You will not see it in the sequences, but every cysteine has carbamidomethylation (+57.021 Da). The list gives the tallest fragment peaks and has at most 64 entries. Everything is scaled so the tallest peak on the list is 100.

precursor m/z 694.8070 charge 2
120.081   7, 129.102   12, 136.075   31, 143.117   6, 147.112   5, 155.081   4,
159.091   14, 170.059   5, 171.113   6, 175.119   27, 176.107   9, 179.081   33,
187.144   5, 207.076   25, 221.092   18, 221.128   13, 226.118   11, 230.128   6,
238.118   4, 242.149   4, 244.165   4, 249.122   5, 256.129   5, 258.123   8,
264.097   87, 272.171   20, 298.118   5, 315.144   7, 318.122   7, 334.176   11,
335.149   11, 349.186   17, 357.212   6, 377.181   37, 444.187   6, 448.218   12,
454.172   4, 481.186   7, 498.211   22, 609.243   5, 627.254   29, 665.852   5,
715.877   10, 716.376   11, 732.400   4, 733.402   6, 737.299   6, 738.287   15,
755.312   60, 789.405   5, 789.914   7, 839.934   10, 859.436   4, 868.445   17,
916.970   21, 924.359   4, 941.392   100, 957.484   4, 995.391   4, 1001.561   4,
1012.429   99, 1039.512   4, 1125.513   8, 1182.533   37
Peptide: (+43.01)-YGLAWQEYCR
Confidence: near certain
Other candidates: -
Modified residues: carbamylation on the N-terminus; Calculated monoisotopic mass: 1387.5979 Da; Mass error: +1.1 ppm; Bonds covered: 9 of 9; Observed mass: 1387.599 Da
Fragment matches:
120.081   7 unassigned, 129.102   12 unassigned, 136.075   31 imm Y, 143.117   6 int. GL-CO, 147.112   5 unassigned, 155.081   4 unassigned,
159.091   14 imm W, 170.059   5 unassigned, 171.113   6 int. GL, 175.119   27 y1, 176.107   9 unassigned, 179.081   33 a1,
187.144   5 unassigned, 207.076   25 b1, 221.092   18 unassigned, 221.128   13 unassigned, 226.118   11 unassigned, 230.128   6 int. AW-CO,
238.118   4 unassigned, 242.149   4 int. GLA, 244.165   4 unassigned, 249.122   5 unassigned, 256.129   5 unassigned, 258.123   8 int. AW,
264.097   87 b2, 272.171   20 unassigned, 298.118   5 unassigned, 315.144   7 int. WQ, 318.122   7 y2-NH3, 334.176   11 unassigned,
335.149   11 y2, 349.186   17 a3, 357.212   6 unassigned, 377.181   37 b3, 444.187   6 int. WQE, 448.218   12 b4,
454.172   4 unassigned, 481.186   7 y3-NH3, 498.211   22 y3, 609.243   5 y4-H2O, 627.254   29 y4, 665.852   5 unassigned,
715.877   10 unassigned, 716.376   11 unassigned, 732.400   4 unassigned, 733.402   6 unassigned, 737.299   6 y5-H2O, 738.287   15 y5-NH3,
755.312   60 y5, 789.405   5 unassigned, 789.914   7 unassigned, 839.934   10 unassigned, 859.436   4 unassigned, 868.445   17 unassigned,
916.970   21 unassigned, 924.359   4 y6-NH3, 941.392   100 y6, 957.484   4 unassigned, 995.391   4 unassigned, 1001.561   4 unassigned,
1012.429   99 y7, 1039.512   4 unassigned, 1125.513   8 y8, 1182.533   37 y9

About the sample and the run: Sample organism: Homo sapiens. Conditions of this sample: clinical group: histologically normal; time: fetal; material: testis; extract: basic reversed-phase peptide fractionation; method: basic reversed-phase fractionation, LTQ Orbitrap Elite; fraction: 06. The digesting enzyme was trypsin. How were the ions fragmented? By HCD.